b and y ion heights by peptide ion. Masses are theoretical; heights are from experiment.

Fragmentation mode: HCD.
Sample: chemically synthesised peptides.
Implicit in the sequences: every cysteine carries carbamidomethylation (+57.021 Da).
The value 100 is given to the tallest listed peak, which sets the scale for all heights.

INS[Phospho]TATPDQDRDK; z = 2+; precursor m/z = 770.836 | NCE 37
147.113 [2] <y1>;
228.134 [12] <b2>;
262.140 [1] <y2>;
395.133 [3] <b3>;
418.241 [13] <y3>;
437.207 [8] <y7^2>;
487.731 [6] <y8^2>;
523.249 [1] <y9^2>;
573.773 [2] <y10^2>;
661.326 [28] <y5>;
776.353 [5] <y6>;
873.406 [100] <y7>;
974.454 [34] <y8>;
1045.491 [22] <y9>;
1146.539 [8] <y10>

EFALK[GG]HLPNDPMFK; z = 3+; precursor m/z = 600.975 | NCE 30
147.113 [17] <y1>;
277.118 [10] <b2>;
294.181 [24] <y2>;
348.155 [4] <b3>;
376.176 [5] <y6^2>;
424.702 [37] <y7^2>;
481.244 [3] <y8^2>;
522.274 [100] <y4>;
549.774 [9] <y9^2>;
637.301 [8] <y5>;
640.325 [3] <b10^2>;
670.843 [29] <y10^2>;
727.385 [24] <y11^2>;
751.344 [9] <y6>;
754.372 [3] <b12^2>;
762.903 [46] <y12^2>;
836.437 [6] <y13^2>;
840.436 [5] <b6>;
848.397 [97] <y7>;
953.520 [3] <b7>;
961.481 [13] <y8>;
1098.540 [10] <y9>

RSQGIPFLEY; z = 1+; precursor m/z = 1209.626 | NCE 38
182.081 [4] <y1>;
244.140 [33] <b2>;
311.124 [17] <y2>;
372.199 [33] <b3>;
424.208 [17] <y3>;
429.220 [100] <b4>;
542.305 [58] <b5>;
571.276 [8] <y4>;
668.329 [83] <y5>;
786.426 [25] <b7>;
899.510 [21] <b8>;
1028.552 [71] <b9>